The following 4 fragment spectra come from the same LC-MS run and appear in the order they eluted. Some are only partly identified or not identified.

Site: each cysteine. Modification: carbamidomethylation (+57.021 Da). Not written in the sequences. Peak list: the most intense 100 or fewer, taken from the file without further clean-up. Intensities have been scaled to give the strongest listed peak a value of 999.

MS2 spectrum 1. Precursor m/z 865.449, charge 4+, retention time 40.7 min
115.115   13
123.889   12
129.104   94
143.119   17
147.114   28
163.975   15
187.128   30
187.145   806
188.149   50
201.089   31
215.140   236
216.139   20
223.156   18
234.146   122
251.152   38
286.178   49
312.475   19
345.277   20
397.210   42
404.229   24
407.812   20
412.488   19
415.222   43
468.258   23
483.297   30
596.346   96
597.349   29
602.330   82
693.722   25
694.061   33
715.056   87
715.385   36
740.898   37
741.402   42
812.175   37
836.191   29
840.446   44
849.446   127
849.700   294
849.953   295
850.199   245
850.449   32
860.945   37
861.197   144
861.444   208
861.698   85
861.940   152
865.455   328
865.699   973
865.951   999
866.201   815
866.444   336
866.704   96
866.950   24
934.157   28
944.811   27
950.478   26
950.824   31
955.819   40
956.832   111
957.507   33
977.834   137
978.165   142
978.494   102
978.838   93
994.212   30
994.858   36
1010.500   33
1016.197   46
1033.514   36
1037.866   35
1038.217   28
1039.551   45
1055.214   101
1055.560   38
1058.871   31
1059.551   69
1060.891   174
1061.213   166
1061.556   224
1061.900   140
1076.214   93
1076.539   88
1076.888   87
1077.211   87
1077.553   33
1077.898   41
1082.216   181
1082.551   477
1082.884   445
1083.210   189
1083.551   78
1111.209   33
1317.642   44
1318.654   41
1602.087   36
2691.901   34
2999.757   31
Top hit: TLAELPEEYRDFYARRM(+15.99)VLHIQDKAYSK (confidence 90%)
Fragment ions:
147.114: y1
234.146: y2
397.210: y3
596.346: y5
977.834: y23+++
1082.216: y26+++
215.140: b2
286.178: b3
415.222: b4
1317.642: b11
129.104: y1-H2O
216.139: y2-H2O
187.145: a2
849.446: p-CH4SO++++
860.945: p-H2O++++
861.197: p-NH3++++
865.455: p++++
188.149: a2 isotope
597.349: y5 isotope
849.700: p-CH4SO++++ isotope
849.953: p-CH4SO++++ 2nd isotope
850.199: p-CH4SO++++ 3rd isotope
861.444: p-NH3++++ isotope
861.698: p-NH3++++ 2nd isotope
865.699: p++++ isotope
865.951: p++++ 2nd isotope
866.201: p++++ 3rd isotope
978.165: y23+++ isotope
978.494: y23+++ 2nd isotope
1082.551: y26+++ isotope
1082.884: y26+++ 2nd isotope
1083.210: y26+++ 3rd isotope
1318.654: b11 isotope

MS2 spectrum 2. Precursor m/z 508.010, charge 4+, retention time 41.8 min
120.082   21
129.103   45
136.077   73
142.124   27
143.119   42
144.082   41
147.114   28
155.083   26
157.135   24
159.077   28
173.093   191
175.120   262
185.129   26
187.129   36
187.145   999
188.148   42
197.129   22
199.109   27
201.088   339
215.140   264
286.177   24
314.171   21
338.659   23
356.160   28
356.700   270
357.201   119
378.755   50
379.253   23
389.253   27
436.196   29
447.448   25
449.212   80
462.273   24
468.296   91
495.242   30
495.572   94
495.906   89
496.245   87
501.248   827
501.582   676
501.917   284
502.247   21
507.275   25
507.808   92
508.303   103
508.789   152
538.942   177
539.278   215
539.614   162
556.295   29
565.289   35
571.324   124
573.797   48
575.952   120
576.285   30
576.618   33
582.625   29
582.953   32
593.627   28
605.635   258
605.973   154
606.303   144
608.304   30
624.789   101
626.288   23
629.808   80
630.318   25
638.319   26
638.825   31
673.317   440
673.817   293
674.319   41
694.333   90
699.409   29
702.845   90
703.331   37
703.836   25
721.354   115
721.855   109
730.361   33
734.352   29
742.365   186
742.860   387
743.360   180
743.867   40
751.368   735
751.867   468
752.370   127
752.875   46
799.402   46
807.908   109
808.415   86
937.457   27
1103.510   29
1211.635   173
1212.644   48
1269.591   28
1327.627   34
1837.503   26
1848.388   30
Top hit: TLAELPEEYRDFYARR (confidence 99%)
Fragment ions:
175.120: y1
356.700: y5++
573.797: y8++
638.319: y9++
702.845: y10++
751.368: y11++
501.248: y11+++
807.908: y12++
538.942: y12+++
605.635: y14+++
215.140: b2
286.177: b3
565.289: y8-NH3++
629.808: y9-NH3++
694.333: y10-NH3++
742.365: y11-H2O++
742.860: y11-NH3++
799.402: y12-NH3++
197.129: b2-H2O
187.145: a2
157.135: internal LA-CO
173.093: internal AE-CO
185.129: internal LA
201.088: internal AE
314.171: internal LAE
120.082: Imm-F
136.077: Imm-Y
188.148: a2 isotope
357.201: y5++ isotope
501.582: y11+++ isotope
501.917: y11+++ 2nd isotope
502.247: y11+++ 3rd isotope
539.278: y12+++ isotope
539.614: y12+++ 2nd isotope
605.973: y14+++ isotope
606.303: y14+++ 2nd isotope
638.825: y9++ isotope
743.360: y11-NH3++ isotope
743.867: y11-NH3++ 2nd isotope
751.867: y11++ isotope
752.370: y11++ 2nd isotope
752.875: y11++ 3rd isotope
808.415: y12++ isotope

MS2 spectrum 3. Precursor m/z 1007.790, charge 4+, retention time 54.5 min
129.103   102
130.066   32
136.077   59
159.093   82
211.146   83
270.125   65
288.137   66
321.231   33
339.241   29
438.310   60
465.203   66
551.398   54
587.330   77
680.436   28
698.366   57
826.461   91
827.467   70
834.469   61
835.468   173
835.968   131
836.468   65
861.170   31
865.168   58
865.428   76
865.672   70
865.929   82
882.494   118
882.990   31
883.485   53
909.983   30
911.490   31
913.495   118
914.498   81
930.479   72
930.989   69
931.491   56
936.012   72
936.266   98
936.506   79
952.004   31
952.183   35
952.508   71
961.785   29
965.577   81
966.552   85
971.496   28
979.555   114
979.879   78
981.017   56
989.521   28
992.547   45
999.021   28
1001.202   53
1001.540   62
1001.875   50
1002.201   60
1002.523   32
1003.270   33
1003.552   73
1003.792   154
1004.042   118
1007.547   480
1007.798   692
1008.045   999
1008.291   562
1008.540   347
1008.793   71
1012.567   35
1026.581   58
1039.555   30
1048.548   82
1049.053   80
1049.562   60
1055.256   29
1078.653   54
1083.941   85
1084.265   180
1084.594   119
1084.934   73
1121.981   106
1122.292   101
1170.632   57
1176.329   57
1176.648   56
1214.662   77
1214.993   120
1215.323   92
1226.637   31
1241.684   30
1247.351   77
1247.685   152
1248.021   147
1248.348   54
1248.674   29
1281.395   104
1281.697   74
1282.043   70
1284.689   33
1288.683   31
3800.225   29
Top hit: WTVDYLSQVGGKKEVKIHVAAVAQMDFISKNFVYR picked at isotope +1 (confidence 60%); WTVDYLSQ(+0.98)VGGKKEVKIHVAAVAQMDFISKNFVYR (confidence 30%)
Fragment ions (first sequence):
698.366: y5
826.461: y6
913.495: y7
1026.581: y8
587.330: y9++
1288.683: y10
930.479: y16++
1048.548: y18++
1083.941: y29+++
1247.351: y33+++
288.137: b2
865.428: b7
909.983: b16++
966.552: b17++
952.183: b26+++
1001.202: b27+++
971.496: y17-NH3++
1039.555: y18-H2O++
270.125: b2-H2O
1003.270: p-NH3++++
1007.547: p++++
136.077: Imm-Y
159.093: Imm-W
827.467: y6 isotope
914.498: y7 isotope
930.989: y16++ isotope
931.491: y16++ 2nd isotope
1001.540: b27+++ isotope
1001.875: b27+++ 2nd isotope
1002.201: b27+++ 3rd isotope
1007.798: p++++ isotope
1008.045: p++++ 2nd isotope
1008.291: p++++ 3rd isotope
1049.053: y18++ isotope
1049.562: y18++ 2nd isotope
1247.685: y33+++ isotope
1248.021: y33+++ 2nd isotope
1248.348: y33+++ 3rd isotope

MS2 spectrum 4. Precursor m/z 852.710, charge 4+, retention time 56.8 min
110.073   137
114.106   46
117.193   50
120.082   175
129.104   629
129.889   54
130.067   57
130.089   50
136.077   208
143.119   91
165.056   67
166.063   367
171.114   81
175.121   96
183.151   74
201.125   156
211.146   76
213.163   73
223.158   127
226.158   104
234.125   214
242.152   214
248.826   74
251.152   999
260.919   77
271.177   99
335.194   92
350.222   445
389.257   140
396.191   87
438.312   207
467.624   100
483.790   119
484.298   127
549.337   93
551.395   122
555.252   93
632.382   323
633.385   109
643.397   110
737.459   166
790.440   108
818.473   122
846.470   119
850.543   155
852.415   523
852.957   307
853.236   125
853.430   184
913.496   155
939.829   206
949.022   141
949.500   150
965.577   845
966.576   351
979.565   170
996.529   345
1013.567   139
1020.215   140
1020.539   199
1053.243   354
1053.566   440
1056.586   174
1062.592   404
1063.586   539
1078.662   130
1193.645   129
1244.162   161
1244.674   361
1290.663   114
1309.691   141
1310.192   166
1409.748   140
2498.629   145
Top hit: IHVAAVAQMDFISKN(+0.98)FVYRTLPFDQLVQR (confidence 85%); none of these (confidence 15%)
Fragment ions:
175.121: y1
643.397: y5
949.022: y15++
1056.586: y17++
1244.162: y20++
1309.691: y21++
939.829: y23+++
996.529: y25+++
1020.215: y26+++
1053.243: y27+++
251.152: b2
350.222: b3
223.158: a2
242.152: internal VAA
110.073: Imm-H
120.082: Imm-F
136.077: Imm-Y
1244.674: y20++ isotope
1310.192: y21++ isotope

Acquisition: Organism: Homo sapiens. Proteins were proteolysed with trypsin. Fragmentation was done with HCD.